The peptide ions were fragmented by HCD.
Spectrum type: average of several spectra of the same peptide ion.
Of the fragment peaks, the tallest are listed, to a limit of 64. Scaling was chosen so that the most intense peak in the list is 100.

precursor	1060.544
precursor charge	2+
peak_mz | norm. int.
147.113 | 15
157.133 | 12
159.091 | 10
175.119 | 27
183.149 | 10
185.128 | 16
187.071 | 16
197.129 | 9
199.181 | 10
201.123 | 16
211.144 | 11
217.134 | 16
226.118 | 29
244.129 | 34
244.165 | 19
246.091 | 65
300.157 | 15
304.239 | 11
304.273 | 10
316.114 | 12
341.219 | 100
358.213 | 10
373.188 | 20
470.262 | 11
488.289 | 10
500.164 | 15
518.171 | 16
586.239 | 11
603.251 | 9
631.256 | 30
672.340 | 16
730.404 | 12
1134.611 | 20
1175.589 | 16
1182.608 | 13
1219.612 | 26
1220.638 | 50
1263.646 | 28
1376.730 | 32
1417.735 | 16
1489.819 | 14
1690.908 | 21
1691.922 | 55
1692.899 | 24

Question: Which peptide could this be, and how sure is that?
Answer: ADESDLILEGYIAFLD[Methyl]PPK, confident

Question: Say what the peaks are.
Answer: y(1) 147.11, b(2) 187.07, y(2) 244.17, int LEG 300.16, b(3) 316.11, y(3) 341.22, y(4) 470.26, b(5)-H2O 500.16, b(5) 518.17, a(6) 603.25, b(6) 631.26, y(6) 730.40, y(10) 1134.61, y(11) 1263.65, y(12) 1376.73, y(13) 1489.82